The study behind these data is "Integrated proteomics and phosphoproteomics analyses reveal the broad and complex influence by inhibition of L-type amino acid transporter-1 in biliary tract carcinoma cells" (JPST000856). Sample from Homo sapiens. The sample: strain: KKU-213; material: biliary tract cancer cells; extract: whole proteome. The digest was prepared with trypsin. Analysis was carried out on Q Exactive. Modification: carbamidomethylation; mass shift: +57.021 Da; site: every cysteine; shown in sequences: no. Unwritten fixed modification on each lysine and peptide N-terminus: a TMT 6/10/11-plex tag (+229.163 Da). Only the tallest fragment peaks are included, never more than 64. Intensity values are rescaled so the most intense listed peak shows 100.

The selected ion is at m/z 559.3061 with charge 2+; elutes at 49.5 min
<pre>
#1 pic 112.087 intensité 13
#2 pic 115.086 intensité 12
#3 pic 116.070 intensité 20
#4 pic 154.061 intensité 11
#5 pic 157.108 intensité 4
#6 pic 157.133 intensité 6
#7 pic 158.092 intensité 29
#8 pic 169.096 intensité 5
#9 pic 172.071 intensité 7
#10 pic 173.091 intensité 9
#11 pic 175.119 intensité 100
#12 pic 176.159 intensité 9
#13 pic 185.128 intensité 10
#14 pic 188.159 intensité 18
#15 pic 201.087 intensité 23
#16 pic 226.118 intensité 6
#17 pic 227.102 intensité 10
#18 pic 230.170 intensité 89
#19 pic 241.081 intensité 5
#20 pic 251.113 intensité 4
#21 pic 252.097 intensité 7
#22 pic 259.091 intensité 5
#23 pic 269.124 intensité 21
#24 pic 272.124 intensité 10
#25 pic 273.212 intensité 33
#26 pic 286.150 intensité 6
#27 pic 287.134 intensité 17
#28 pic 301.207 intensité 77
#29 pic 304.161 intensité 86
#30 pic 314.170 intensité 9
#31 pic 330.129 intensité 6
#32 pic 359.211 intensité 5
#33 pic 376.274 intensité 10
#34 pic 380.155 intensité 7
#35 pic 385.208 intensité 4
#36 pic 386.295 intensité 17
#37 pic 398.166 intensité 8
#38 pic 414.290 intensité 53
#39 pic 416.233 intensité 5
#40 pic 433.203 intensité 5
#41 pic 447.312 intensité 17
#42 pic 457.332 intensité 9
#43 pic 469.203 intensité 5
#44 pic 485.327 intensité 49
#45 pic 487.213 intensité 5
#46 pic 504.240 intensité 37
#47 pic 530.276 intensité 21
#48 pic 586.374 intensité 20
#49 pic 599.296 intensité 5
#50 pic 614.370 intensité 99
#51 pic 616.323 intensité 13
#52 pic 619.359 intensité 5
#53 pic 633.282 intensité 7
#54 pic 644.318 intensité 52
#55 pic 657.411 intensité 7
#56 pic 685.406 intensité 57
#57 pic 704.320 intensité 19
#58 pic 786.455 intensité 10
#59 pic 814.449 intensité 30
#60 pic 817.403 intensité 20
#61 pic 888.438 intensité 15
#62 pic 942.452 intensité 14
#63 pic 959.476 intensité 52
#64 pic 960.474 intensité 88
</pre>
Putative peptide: AIAEAEER
P(correct): 0.99
Other contenders: n/a
Modified residues: only the fixed ones
Error: -0.1 ppm
Matched intensity: 69%
Bond coverage: 7 of 7
Taxon: Homo sapiens
Neutral mass: 1116.598 Da
Peptide ends: one end was not made by the enzyme
Annotation:
112.087	imm(R-NH3)
157.108	y(1)-H2O+
157.133	int(IA-CO)
158.092	y(1)-NH3+
173.091	int(AE-CO)
175.119	y(1)+
185.128	int(IA)
201.087	int(AE)
230.170	tag ion
241.081	int(EE-H2O)
259.091	int(EE)
272.124	int(AEA)
273.212	a(1)+
286.150	y(2)-H2O+
287.134	y(2)-NH3+
301.207	b(1)+
304.161	y(2)+
314.170	int(IAE)
330.129	int(EAE)
385.208	int(IAEA)
386.295	a(2)+
414.290	b(2)+
433.203	y(3)+
457.332	a(3)+
485.327	b(3)+
487.213	y(4)-NH3+
504.240	y(4)+
586.374	a(4)+
614.370	b(4)+
633.282	y(5)+
657.411	a(5)+
685.406	b(5)+
704.320	y(6)+
786.455	a(6)+
814.449	b(6)+
817.403	y(7)+